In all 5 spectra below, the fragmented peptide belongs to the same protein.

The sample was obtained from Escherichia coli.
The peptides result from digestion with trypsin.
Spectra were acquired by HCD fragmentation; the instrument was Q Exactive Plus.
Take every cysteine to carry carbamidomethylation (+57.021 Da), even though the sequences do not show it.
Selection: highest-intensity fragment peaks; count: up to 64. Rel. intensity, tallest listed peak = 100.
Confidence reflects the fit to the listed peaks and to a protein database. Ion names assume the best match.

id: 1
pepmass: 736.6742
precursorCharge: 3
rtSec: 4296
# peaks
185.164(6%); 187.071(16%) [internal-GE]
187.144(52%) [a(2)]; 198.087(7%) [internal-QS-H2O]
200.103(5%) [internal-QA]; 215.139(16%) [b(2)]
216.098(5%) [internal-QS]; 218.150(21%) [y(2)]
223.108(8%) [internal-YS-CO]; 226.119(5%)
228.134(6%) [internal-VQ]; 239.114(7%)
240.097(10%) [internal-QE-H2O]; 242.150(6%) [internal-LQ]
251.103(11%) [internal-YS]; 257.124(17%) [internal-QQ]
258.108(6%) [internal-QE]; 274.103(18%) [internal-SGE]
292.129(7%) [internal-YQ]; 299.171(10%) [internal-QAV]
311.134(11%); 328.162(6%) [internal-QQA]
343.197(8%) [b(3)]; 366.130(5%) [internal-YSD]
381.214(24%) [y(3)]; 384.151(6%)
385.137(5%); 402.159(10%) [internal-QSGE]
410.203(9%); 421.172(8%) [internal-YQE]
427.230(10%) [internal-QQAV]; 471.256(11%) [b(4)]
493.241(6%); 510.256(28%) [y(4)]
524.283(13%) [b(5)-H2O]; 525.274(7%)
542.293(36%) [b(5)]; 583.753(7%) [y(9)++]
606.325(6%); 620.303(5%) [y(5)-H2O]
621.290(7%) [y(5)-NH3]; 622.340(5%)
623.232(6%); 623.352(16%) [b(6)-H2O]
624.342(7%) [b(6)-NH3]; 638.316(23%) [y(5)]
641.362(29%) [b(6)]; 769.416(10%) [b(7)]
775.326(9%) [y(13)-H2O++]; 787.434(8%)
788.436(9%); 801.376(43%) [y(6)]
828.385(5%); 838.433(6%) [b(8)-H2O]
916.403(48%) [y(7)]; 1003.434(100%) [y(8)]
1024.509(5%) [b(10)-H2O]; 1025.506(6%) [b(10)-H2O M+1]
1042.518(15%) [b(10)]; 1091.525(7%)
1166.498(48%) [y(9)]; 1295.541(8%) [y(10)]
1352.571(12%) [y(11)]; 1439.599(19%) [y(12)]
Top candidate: TLQQAVQSGEYSDYQEYAK
Certainty: 99%
Lower-ranked matches: none found

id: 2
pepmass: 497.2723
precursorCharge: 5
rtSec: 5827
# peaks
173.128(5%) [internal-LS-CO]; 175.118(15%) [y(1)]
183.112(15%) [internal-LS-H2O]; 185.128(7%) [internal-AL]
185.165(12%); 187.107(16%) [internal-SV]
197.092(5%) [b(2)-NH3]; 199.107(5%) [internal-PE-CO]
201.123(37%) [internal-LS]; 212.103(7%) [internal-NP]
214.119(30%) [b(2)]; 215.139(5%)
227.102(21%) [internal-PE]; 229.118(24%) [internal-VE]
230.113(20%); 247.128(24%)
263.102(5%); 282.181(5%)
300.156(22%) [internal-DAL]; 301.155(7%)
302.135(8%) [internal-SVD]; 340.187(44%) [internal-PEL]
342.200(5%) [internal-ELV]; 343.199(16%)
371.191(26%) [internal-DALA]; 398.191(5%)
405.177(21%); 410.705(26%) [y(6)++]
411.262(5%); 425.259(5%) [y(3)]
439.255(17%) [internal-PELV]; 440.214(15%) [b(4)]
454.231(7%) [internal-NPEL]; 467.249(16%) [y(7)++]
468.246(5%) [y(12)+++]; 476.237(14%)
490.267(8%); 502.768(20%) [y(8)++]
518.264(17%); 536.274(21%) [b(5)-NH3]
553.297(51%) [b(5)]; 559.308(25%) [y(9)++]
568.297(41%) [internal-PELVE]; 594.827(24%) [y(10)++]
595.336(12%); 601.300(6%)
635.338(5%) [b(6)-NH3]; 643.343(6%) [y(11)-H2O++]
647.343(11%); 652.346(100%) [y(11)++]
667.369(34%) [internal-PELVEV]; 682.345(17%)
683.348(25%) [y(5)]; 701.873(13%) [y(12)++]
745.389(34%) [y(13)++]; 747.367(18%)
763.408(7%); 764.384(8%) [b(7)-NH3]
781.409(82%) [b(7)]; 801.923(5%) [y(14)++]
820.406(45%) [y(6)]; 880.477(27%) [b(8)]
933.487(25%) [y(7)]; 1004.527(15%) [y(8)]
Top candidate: VNPELVEVLSVDALAIHEEHLR
Certainty: 99%
Lower-ranked matches: none found
Probable co-eluting peptide: AAFDITQLD (2+), giving y(2) at 247.128, b(4) at 405.177, y(4) at 476.237, b(5) at 518.264, b(7) at 747.367

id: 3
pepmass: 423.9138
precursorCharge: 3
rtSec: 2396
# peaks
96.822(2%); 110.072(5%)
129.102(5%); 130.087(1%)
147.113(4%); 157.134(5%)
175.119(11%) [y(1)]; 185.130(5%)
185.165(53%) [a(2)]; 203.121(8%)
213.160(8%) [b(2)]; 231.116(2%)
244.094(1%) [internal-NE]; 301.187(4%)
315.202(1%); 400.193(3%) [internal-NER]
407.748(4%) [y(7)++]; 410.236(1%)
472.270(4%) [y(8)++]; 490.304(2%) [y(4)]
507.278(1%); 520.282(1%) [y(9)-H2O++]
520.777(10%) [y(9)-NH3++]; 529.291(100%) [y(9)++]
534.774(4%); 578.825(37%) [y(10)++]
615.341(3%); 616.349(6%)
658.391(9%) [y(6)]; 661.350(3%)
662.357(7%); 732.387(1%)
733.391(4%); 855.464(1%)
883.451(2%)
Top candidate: LVNERPATTLR
Certainty: 99%
Lower-ranked matches: none found

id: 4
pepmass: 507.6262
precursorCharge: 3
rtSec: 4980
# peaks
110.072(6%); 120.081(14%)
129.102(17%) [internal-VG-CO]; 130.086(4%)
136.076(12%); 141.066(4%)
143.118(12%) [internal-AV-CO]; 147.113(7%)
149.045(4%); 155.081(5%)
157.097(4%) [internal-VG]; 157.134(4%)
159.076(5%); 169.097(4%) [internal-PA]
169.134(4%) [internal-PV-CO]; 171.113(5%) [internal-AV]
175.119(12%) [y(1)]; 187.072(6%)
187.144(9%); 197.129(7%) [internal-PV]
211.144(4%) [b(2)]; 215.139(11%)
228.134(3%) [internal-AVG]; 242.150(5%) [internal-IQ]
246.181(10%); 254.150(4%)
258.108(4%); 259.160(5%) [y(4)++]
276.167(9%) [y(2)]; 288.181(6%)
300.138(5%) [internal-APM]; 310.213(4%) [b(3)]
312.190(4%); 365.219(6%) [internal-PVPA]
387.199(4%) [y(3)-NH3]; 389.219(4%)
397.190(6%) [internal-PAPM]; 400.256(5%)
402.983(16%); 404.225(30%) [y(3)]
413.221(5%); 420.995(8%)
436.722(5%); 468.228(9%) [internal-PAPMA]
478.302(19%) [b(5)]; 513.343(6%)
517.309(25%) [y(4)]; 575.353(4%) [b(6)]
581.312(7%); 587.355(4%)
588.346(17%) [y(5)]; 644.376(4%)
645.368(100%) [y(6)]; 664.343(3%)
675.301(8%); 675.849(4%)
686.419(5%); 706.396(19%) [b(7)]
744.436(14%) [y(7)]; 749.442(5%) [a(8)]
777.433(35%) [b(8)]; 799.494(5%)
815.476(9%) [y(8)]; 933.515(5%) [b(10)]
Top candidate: LPVPAPMAVGAIQTR
Certainty: 99%
Lower-ranked matches: none found

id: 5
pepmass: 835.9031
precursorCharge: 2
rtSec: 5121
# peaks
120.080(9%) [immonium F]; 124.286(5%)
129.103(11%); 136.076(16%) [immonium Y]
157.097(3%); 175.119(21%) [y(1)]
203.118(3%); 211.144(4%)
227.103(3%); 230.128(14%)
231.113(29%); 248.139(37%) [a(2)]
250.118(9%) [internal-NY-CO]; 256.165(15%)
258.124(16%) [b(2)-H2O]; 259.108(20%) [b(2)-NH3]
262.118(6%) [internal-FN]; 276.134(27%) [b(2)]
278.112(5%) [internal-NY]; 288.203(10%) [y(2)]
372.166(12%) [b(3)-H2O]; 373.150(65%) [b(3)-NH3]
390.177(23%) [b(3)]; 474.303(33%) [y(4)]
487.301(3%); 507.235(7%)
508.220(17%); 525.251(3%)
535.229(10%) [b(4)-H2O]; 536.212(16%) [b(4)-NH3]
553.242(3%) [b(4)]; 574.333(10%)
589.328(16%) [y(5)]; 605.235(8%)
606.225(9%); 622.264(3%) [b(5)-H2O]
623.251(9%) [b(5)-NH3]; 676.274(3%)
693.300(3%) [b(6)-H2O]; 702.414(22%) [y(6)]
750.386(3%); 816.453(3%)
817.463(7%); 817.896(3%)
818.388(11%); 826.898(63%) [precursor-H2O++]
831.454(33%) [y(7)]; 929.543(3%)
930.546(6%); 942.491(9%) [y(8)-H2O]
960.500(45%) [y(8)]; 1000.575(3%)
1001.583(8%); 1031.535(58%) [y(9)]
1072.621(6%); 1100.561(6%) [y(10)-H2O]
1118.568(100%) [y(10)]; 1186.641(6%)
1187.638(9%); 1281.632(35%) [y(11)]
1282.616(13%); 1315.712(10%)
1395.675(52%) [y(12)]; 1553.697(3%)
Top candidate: QFNYSAEELDSVIR
Certainty: 99%
Lower-ranked matches: none found
Probable co-eluting peptide: GVVVQDAALLESGAAIR (2+), giving b(2) at 157.097, b(3) at 256.165, y(5) at 487.301, y(6) at 574.333, y(8) at 816.453, y(9) at 929.543, y(10) at 1000.575, y(12) at 1186.641

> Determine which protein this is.
Glutamate synthase [NADPH] large chain (gltB, P09831).

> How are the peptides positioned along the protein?
QFNYSAEELDSVIR (460-473), LPVPAPMAVGAIQTR (623-637), TLQQAVQSGEYSDYQEYAK (802-820), LVNERPATTLR (821-831), VNPELVEVLSVDALAIHEEHLR (1407-1428).

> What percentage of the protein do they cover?
In residues: 81 of 1486, or 5%.